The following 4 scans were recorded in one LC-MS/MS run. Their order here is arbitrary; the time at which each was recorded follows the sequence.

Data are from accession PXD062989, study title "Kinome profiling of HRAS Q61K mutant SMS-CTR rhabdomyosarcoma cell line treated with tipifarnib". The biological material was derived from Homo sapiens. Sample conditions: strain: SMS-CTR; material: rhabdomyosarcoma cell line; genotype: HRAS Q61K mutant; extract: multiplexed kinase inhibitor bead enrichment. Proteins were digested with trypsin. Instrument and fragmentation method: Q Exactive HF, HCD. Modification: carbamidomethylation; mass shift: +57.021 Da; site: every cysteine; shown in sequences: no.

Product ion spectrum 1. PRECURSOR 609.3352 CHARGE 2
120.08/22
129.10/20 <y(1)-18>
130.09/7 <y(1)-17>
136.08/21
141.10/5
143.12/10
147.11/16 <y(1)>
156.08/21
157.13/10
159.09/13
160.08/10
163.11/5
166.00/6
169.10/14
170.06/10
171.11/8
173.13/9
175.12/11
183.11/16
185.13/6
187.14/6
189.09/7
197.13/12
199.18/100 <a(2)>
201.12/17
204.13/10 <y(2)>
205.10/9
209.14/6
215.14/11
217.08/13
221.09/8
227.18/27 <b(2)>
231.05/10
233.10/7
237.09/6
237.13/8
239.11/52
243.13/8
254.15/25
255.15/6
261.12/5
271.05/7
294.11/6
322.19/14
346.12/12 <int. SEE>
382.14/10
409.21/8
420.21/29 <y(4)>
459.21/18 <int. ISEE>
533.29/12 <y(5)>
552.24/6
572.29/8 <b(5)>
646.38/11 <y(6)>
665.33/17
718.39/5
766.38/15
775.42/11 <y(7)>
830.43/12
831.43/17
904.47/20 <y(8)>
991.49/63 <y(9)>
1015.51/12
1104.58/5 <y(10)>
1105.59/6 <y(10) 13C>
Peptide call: IISEELISEGK (firm)
RT (min): 43.1

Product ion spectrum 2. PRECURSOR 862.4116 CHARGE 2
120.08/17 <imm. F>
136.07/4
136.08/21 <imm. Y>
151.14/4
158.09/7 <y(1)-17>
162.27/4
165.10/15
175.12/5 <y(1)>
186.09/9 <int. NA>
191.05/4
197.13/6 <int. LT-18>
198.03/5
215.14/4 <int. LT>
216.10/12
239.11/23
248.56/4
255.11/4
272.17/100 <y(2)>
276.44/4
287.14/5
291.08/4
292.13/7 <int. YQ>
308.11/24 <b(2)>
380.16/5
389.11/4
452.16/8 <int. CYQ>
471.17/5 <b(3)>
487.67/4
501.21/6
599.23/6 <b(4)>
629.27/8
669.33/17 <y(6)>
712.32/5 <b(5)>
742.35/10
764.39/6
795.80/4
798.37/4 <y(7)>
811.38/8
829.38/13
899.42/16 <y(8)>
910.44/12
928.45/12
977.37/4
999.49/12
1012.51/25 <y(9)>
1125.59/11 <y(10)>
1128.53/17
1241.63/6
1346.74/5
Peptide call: FCYQILTEPNADPR (firm)
RT (min): 69.0

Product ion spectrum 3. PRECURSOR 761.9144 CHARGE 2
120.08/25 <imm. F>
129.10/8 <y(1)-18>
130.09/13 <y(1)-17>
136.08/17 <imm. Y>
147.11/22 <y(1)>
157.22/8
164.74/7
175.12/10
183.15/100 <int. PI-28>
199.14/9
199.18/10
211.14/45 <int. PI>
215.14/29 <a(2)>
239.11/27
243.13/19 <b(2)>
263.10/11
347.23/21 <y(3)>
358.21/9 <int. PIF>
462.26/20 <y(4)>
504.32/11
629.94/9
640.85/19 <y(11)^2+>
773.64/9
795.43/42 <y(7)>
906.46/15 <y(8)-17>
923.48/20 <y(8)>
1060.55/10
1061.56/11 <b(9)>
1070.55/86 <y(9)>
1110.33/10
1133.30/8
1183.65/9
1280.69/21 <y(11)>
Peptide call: LEPIFQGYIDSLK (firm)
RT (min): 105.2

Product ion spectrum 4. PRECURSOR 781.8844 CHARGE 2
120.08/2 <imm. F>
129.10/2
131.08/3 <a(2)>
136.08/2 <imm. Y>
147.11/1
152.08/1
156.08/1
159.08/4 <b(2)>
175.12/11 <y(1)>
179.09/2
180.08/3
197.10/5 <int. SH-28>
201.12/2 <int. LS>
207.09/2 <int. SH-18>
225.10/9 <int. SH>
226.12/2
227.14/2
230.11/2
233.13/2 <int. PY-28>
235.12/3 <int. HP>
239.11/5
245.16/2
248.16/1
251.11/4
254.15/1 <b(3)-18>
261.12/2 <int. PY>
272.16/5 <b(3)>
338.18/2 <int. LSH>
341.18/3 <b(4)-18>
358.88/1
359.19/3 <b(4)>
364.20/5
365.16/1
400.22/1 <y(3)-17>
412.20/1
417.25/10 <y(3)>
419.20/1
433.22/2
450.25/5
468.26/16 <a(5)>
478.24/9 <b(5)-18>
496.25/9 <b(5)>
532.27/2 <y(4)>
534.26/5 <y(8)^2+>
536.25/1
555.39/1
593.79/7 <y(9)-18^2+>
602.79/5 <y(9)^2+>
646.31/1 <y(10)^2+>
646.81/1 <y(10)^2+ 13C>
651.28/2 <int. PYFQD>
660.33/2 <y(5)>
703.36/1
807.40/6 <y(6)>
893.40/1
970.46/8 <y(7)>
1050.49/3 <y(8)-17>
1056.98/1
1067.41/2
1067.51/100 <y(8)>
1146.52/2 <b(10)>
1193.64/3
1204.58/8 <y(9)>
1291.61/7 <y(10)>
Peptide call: SALSHPYFQDLER (firm)
RT (min): 44.7